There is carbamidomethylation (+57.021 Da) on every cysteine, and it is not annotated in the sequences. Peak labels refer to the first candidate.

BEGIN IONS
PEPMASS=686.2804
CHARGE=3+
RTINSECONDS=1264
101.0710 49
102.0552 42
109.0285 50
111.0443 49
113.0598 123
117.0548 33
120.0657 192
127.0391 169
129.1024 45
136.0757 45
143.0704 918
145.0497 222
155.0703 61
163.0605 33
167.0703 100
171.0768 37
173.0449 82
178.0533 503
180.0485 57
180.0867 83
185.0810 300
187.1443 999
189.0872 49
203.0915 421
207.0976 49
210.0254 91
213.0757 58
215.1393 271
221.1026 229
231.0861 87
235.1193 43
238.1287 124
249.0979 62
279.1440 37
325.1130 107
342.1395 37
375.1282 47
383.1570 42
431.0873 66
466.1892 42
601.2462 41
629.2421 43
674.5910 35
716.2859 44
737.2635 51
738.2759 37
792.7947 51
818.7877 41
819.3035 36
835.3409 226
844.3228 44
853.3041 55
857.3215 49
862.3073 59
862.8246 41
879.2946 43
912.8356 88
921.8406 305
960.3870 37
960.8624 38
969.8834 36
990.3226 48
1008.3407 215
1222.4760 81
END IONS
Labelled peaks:
ion	m/z
y1	120.0657
y2	207.0976
y7	835.3409
y13++	792.7947
y14++	857.3215
y15++	921.8406
b2	215.1393
b10	1222.4760
b14++	844.3228
y1-H2O	102.0552
y2-H2O	189.0872
y15-H2O++	912.8356
b16-NH3++	960.8624
a2	187.1443
internal PHAC	466.1892
internal PHACYS	716.2859
Imm-Y	136.0757
Top hit: TLEECCAKDDPHACYST [90%]
Formula: C82H125N23O33S3
Monoisotopic mass: 2055.7972 Da
Precursor mass error: +10.8 ppm
Matched intensity: 34%
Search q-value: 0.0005
Precursor neutral mass: 2055.819 Da
Residues whose order the peaks leave open: T1-L2, C5-D10, P11-C14

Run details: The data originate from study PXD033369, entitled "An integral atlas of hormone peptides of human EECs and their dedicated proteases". Sample: Homo sapiens. Lysates: urea lysis, methanol/chloroform peptide extraction; supernatants acidified. Reduction/alkylation, Oasis HLB SPE. Nano-LC C18 (Poroshell 50 cm), 95 min gradient, Orbitrap Exploris 480 DDA, stepped HCD. Recorded for this sample: genotype: wild type. No protease was added before measurement. Data acquired on Orbitrap Exploris 480.